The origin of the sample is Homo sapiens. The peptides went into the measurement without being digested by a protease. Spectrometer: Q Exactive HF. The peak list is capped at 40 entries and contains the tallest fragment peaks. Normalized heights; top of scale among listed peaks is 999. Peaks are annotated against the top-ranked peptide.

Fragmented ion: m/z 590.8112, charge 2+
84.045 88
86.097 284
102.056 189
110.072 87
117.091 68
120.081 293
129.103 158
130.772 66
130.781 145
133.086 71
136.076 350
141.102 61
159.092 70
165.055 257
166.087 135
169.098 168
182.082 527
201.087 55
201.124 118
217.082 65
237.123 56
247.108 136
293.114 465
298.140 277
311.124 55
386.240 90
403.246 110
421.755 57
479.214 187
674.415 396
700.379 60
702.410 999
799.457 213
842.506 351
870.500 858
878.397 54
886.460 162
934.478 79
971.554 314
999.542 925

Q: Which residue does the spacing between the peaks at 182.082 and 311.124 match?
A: Gap: 129.042 | Match: glutamate (E) | Residue mass: 129.043

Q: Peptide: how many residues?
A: 9 residues.

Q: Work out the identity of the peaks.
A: 182.082 (y1 +Y) | 311.124 (y2 +E) | 479.214 (y4 +PA) | 934.478 (y7 +RWL) | 403.246 (b3 +FVR) | 702.410 (b5 +WL) | 799.457 (b6 +P) | 870.500 (b7 +A) | 999.542 (b8 +E) | 293.114 (y2-H2O) | 674.415 (a5) | 842.506 (a7) | 971.554 (a8) | 141.102 (internal PA-CO) | 169.098 (internal PA) | 201.087 (internal AE) | 298.140 (internal PAE) | 84.045 (E-H2O immonium) | 86.097 (L/I immonium) | 102.056 (E immonium) | 120.081 (F immonium) | 136.076 (Y immonium) | 159.092 (W immonium)

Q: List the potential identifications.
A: FVRWLPAEY 99%

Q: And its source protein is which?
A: Myeloperoxidase (MPO, P05164), residues 195 to 203.